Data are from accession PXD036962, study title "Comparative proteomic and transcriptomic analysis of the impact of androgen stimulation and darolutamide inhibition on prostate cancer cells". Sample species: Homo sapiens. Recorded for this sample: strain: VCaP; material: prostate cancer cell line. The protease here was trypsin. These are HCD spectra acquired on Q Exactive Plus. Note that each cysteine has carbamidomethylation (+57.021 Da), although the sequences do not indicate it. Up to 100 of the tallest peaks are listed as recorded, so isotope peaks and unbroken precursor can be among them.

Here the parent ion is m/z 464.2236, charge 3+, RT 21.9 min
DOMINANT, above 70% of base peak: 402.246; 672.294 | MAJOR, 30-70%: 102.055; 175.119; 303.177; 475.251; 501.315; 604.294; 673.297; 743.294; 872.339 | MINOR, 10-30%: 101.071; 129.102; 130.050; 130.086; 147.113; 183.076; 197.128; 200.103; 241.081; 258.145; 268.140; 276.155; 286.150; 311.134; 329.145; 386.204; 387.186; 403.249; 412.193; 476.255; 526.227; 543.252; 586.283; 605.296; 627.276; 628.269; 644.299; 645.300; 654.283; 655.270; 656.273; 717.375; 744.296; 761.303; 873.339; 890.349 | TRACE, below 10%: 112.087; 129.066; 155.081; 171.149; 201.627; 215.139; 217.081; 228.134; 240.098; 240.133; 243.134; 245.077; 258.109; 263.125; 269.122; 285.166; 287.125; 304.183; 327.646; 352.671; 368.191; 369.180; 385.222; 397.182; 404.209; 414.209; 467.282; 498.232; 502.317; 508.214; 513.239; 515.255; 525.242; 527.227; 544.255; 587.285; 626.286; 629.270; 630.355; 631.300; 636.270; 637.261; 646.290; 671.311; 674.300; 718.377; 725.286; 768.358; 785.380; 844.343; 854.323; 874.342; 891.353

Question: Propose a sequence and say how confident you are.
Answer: EGSRTDDEVVQR
Confidence: secure, 99%

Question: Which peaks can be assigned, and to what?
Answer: 101.071 imm(Q); 102.055 a1; 112.087 imm(R-NH3); 175.119 y1; 201.627 y3++; 285.166 y2-H2O; 286.150 y2-NH3; 303.177 y2; 304.183 y2 isotope; 385.222 y3-NH3; 402.246 y3; 403.249 y3 isotope; 412.193 b4-H2O; 501.315 y4; 502.317 y4 isotope; 513.239 b5-H2O; 628.269 b6-H2O; 629.270 b6-H2O isotope; 630.355 y5; 743.294 b7-H2O; 744.296 b7-H2O isotope; 761.303 b7; 872.339 b8-H2O; 873.339 b8-H2O isotope; 874.342 b8-H2O 2nd isotope; 890.349 b8; 891.353 b8 isotope

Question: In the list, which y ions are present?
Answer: y1, y2, y3, y4 and y5.

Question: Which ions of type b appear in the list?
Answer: b7 and b8.